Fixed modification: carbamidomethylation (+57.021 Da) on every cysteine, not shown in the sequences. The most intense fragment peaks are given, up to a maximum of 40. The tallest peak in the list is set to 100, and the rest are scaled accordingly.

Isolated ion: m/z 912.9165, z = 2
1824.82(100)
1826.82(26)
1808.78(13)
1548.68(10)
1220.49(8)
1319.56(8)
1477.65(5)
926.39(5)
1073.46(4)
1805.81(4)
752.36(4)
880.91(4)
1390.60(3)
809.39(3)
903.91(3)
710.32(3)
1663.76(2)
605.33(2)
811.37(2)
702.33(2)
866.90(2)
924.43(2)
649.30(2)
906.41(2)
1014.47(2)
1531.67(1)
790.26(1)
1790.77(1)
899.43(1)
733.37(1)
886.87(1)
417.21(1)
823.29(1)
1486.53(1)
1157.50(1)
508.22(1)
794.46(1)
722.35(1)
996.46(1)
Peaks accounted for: b4-H2O = 417.21, y4 = 508.22, b6 = 605.33, y6 = 710.32, b7 = 752.36, y7 = 811.37, precursor-CH4SO++ = 880.91, b8 = 899.43, precursor-H2O++ = 903.91, y8 = 926.39, b9-H2O = 996.46, b9 = 1014.47, y9 = 1073.46, y10 = 1220.49, y11 = 1319.56, y12 = 1390.60, y13 = 1477.65, y14 = 1548.68, precursor = 1824.82
Rank 1: YLASAVM[Oxidation]FDTTTNSCK [0.99]
Elemental formula: C77H121N19O28S2 | Theoretical neutral mass: 1823.8070 Da | Explained intensity: 71% | Backbone bonds with an ion: 10 of 15 | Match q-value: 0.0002 | Observed mass: 1823.818 Da

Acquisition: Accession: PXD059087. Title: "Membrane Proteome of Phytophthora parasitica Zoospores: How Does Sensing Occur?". Sample from Phytophthora nicotianae. The study asks which membrane proteins of Phytophthora parasitica zoospores could mediate environmental sensing, and whether they are polarized between flagella and cell body. Flagella and cell bodies were separated by vortexing, enriched for membrane proteins, gel-fractionated into bands and analysed by label-free LC-MS/MS in four biological replicates per fraction. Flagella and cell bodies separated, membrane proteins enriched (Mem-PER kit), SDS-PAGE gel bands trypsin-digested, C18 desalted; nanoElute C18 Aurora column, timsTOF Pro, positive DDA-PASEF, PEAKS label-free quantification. Sample conditions: material: zoospore cell body membrane fraction; time: zoospore stage; medium: V8 liquid medium, then 2% water agar for 7 days, zoospores released in water; extract: membrane-enriched (Mem-PER), SDS-PAGE gel band in-gel tryptic digest. Digest: trypsin. These spectra were measured on timsTOF Pro.